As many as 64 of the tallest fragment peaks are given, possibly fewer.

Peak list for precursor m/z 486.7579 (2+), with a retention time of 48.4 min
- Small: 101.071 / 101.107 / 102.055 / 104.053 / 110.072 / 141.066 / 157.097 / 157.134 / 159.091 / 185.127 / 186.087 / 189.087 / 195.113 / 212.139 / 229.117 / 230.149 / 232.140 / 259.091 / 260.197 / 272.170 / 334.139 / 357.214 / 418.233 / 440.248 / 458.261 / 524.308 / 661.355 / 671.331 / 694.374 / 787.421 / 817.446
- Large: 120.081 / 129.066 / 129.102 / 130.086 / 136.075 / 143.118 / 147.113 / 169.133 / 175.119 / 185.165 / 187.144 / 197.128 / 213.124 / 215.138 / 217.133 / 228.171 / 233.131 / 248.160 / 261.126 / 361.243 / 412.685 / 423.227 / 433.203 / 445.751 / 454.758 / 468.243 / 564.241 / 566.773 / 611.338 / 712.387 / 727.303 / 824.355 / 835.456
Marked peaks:
  101.107 imm. K
  104.053 imm. M
  129.102 y1-H2O
  130.086 y1-NH3
  136.075 imm. Y
  147.113 y1
  197.128 b2-CH4SO
  230.149 y2-H2O
  233.131 a2
  248.160 y2
  261.126 b2
  361.243 y3
  454.758 parent-CH4SO++
  524.308 y4
  611.338 y5
  661.355 b6-CH4SO
  694.374 y6-H2O
  712.387 y6
Match: M[Oxidation]LTSYLTK
Posterior probability: 99%
Modifications: oxidation on M1; Chemical formula: C43H73N9O14S; Calculated mass: 971.4998 Da; Mass error: +1.5 ppm; Source protein: Uncharacterized protein (AXG93_2958s1090, A0A176VFQ9); Residues: 410-417; Organism: Marchantia polymorpha; Observed mass: 971.501 Da

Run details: Biological source: Marchantia polymorpha. Experimental condition: run type: fraction series; material: thallus with rhizoids; pooled conditions: Tak-1, Tak-2, Mpfer-1, Mpmri-1; extract: strong cation exchange fractionation; fraction: SCX fraction 7. The digestion used trypsin. Run on Q Exactive Plus, fragmented with HCD.